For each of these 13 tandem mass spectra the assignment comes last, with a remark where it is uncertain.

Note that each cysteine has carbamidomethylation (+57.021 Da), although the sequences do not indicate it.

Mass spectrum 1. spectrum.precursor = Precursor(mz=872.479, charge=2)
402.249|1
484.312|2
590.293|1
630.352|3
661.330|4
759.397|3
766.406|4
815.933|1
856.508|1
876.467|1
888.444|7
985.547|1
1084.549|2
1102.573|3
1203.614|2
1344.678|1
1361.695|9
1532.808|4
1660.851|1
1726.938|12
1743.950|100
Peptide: LVGLTGTK[hydroxyisobutyryl]EEIDGVAR (confidence 0.90)
What each peak is:
402.249  y4+
630.352  y6+ +ID
759.397  y7+ +E
888.444  y8+ +E
1102.573  y9+ +K[hydroxyisobutyryl]
1203.614  y10+ +T
1361.695  y12+ +TG
766.406  y14++ +GL
815.933  y15++ +V
484.312  b5+
856.508  b8+ +GTK[hydroxyisobutyryl]
985.547  b9+ +E
1084.549  y9-H2O+
1344.678  y12-NH3+
1743.950  p+

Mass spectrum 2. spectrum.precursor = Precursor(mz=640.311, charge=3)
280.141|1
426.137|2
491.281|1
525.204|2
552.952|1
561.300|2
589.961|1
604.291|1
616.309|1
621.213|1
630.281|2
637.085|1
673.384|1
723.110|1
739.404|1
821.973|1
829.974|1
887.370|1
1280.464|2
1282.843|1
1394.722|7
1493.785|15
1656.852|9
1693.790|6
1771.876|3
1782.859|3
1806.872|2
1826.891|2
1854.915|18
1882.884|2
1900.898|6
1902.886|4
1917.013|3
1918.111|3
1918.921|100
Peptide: M[Oxidation]DYVEINIDHK[hydroxyisobutyryl]FHR (confidence 0.35); or something unlisted (confidence 0.65)
What each peak is:
673.384  y4+
1394.722  y10+
1493.785  y11+ +V
1656.852  y12+ +Y
1771.876  y13+ +D
426.137  b3+ +M[Oxidation]DY
525.204  b4+ +V
1918.921  p+

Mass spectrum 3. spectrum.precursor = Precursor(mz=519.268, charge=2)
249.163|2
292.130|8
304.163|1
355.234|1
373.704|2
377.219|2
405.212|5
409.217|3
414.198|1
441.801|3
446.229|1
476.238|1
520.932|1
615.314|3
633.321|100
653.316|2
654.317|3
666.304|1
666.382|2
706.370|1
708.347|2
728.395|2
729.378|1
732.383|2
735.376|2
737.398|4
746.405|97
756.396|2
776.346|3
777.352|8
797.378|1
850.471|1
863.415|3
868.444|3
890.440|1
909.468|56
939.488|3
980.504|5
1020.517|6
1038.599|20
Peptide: GAYLDK[hydroxyisobutyryl]ER (confidence 0.90)
What each peak is:
304.163  y2+ +ER
633.321  y4+ +DK[hydroxyisobutyryl]
746.405  y5+ +L
373.704  y5++
909.468  y6+ +Y
980.504  y7+ +A
292.130  b3+ +GAY
405.212  b4+ +L
863.415  b7+ +DK[hydroxyisobutyryl]E
615.314  y4-H2O+
728.395  y5-H2O+
729.378  y5-NH3+
446.229  y6-H2O++
377.219  a4+

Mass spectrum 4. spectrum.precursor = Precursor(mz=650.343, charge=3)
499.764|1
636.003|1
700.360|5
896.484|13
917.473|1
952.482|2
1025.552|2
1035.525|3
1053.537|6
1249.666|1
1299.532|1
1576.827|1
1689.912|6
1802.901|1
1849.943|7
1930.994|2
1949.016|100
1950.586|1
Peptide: VCLLHEK[Lactyl]TPVSEHVTK (confidence 0.40); or something unlisted (confidence 0.60)
What each peak is:
700.360  y6+
896.484  y8+ +PV
1576.827  y13+
1689.912  y14+ +L
1849.943  y15+ +C
952.482  b7+
1053.537  b8+ +T
1249.666  b10+ +PV
1802.901  b15+
1035.525  b8-H2O+
1949.016  p+

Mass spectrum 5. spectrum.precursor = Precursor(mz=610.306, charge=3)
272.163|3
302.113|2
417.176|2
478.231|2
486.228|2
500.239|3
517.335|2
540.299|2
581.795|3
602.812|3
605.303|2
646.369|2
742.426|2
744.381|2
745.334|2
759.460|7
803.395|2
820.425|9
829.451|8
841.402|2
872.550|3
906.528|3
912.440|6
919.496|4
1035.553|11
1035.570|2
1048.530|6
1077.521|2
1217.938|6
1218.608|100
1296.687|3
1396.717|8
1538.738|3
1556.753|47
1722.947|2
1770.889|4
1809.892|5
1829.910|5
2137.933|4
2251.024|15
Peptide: GK[hydroxyisobutyryl]CTTDHISAAGPWLK as its M+1 isotope (confidence 0.40); or something unlisted (confidence 0.60)
What each peak is:
742.426  y7+
829.451  y8+ +S
540.299  y10++ +HI
1396.717  y13+ +TTD
1556.753  y14+ +C
1770.889  y15+ +K[hydroxyisobutyryl]
272.163  b2+ +GK[hydroxyisobutyryl]
500.239  b8++
841.402  b15++
1538.738  y14-H2O+

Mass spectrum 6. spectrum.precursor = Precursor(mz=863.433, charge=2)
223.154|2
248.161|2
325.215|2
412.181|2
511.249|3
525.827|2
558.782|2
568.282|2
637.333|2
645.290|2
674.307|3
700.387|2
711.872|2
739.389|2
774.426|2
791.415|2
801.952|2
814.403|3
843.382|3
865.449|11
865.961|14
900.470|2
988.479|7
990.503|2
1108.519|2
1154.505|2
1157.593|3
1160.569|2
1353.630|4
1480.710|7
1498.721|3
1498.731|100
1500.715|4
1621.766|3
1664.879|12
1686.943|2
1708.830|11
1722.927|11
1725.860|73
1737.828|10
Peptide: no reliable match

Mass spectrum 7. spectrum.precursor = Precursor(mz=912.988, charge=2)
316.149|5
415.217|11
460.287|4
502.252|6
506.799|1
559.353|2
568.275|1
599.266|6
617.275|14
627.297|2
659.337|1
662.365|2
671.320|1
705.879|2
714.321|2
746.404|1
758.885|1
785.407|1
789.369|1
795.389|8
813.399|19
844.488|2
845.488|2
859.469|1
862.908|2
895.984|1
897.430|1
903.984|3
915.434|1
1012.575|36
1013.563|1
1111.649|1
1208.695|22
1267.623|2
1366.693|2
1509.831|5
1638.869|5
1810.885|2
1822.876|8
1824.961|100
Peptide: SVEVSDPVPAGDLVK[hydroxyisobutyryl]AR (confidence 0.90)
What each peak is:
460.287  y3+ +K[hydroxyisobutyryl]AR
559.353  y4+ +V
844.488  y7+ +GDL
1012.575  y9+ +PA
506.799  y9++
1111.649  y10+ +V
1208.695  y11+ +P
662.365  y12++ +D
705.879  y13++ +S
1509.831  y14+ +V
1638.869  y15+ +E
316.149  b3+ +SVE
415.217  b4+ +V
502.252  b5+ +S
617.275  b6+ +D
714.321  b7+ +P
813.399  b8+ +V
746.404  y14-H2O++
599.266  b6-H2O+
795.389  b8-H2O+
785.407  a8+
903.984  p-H2O++
1824.961  p+
845.488  y7+ isotope

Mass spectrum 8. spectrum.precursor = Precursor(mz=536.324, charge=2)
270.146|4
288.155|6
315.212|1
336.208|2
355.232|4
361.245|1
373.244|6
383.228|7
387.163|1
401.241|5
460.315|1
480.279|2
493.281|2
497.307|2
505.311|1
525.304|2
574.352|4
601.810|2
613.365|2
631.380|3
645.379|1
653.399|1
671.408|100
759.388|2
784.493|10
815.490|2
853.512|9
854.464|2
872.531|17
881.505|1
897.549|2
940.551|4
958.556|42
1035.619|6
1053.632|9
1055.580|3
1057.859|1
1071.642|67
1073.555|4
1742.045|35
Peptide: ISSLPNVK[hydroxyisobutyryl]K (confidence 0.90)
What each peak is:
361.245  y2+ +K[hydroxyisobutyryl]K
460.315  y3+ +V
574.352  y4+ +N
671.408  y5+ +P
336.208  y5++
784.493  y6+ +L
958.556  y8+ +SS
288.155  b3+ +ISS
401.241  b4+ +L
853.512  y7-H2O+
940.551  y8-H2O+
270.146  b3-H2O+
383.228  b4-H2O+
480.279  b5-H2O+
373.244  a4+
1071.642  p+
525.304  internal-PNVK[hydroxyisobutyryl]

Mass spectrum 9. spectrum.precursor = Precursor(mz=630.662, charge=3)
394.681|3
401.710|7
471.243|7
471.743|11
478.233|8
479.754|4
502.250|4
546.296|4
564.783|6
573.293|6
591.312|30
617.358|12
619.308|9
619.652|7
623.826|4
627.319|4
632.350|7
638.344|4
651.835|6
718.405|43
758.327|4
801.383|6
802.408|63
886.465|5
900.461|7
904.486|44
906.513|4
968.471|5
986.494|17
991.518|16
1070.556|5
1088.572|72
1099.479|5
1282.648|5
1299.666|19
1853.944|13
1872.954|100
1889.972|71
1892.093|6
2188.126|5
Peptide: KDYALPNPSWTK[hydroxyisobutyryl]DLR (confidence 0.90)
What each peak is:
617.358  y4+
718.405  y5+ +T
904.486  y6+ +W
991.518  y7+ +S
1088.572  y8+ +P
1299.666  y10+ +PN
478.233  b4+
591.312  b5+ +L
802.408  b7+ +PN
401.710  b7++
986.494  b9+ +PS
1070.556  y8-H2O+
1282.648  y10-NH3+
1889.972  p+

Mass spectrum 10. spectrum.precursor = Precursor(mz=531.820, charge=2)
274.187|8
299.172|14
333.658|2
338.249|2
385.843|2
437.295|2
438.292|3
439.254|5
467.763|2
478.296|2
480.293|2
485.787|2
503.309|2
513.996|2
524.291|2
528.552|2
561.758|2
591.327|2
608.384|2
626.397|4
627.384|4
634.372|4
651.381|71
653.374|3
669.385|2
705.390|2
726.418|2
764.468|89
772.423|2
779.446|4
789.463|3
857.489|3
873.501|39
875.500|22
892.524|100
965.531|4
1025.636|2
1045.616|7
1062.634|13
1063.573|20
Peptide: GLQIK[hydroxyisobutyryl]YVR (confidence 0.90)
What each peak is:
274.187  y2+ +VR
651.381  y4+ +K[hydroxyisobutyryl]Y
764.468  y5+ +I
892.524  y6+ +Q
503.309  y7++ +L
299.172  b3+ +GLQ
875.500  y6-NH3+
608.384  b5-H2O+
772.423  b6-NH3+
1062.634  p+

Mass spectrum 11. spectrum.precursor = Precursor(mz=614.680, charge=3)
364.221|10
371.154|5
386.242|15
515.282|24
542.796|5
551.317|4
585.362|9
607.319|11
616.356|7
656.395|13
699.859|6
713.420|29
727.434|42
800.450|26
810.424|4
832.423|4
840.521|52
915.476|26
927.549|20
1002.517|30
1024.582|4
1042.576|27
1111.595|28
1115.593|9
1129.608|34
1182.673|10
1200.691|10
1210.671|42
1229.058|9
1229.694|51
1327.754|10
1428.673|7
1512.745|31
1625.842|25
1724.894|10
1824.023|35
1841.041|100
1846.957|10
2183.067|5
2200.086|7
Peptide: KELK[hydroxyisobutyryl]AAISDSVVEPAAK (confidence 0.80); or K[hydroxyisobutyryl]ELKAAISDSVVEPAAK (confidence 0.10)
The doubt is over which residue is modified.
What each peak is (best match):
386.242  y4+
515.282  y5+ +E
713.420  y7+ +VV
800.450  y8+ +S
915.476  y9+ +D
1002.517  y10+ +S
1115.593  y11+ +I
585.362  b4+
656.395  b5+ +A
727.434  b6+ +A
364.221  b6++
840.521  b7+ +I
927.549  b8+ +S
1042.576  b9+ +D
1129.608  b10+ +S
1327.754  b12+ +VV
1111.595  b10-H2O+
1210.671  b11-H2O+

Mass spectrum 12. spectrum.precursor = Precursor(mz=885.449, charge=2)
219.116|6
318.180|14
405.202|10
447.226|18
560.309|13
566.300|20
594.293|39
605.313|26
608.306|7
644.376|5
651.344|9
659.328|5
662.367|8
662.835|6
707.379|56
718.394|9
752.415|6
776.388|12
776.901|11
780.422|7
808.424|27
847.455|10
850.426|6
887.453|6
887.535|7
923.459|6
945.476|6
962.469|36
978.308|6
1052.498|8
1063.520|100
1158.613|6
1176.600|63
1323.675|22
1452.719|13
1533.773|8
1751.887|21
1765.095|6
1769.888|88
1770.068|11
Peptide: AFVEFLTDEIK[Lactyl]EEK (confidence 0.90)
What each peak is:
405.202  y3+ +EEK
605.313  y4+ +K[Lactyl]
718.394  y5+ +I
847.455  y6+ +E
962.469  y7+ +D
1063.520  y8+ +T
1176.600  y9+ +L
1323.675  y10+ +F
1452.719  y11+ +E
776.388  y12++ +V
219.116  b2+ +AF
318.180  b3+ +V
447.226  b4+ +E
594.293  b5+ +F
707.379  b6+ +L
808.424  b7+ +T
923.459  b8+ +D
1052.498  b9+ +E
1533.773  y12-H2O+
566.300  a5+
1769.888  p+

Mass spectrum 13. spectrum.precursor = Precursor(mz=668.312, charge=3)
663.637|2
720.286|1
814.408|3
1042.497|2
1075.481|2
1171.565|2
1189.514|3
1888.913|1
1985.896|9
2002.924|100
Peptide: DCHHLGIQNNFDYK[hydroxyisobutyryl]R (confidence 0.35); or something unlisted (confidence 0.65)
What each peak is:
814.408  y5+
1042.497  y7+ +NN
720.286  b6+
1075.481  b9+ +IQN
1189.514  b10+ +N
2002.924  p+

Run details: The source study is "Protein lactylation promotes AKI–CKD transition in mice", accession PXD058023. Species sampled: Mus musculus. enzyme=trypsin. Data acquired on timsTOF Pro. Note that fragments of known charge are reported as if singly charged.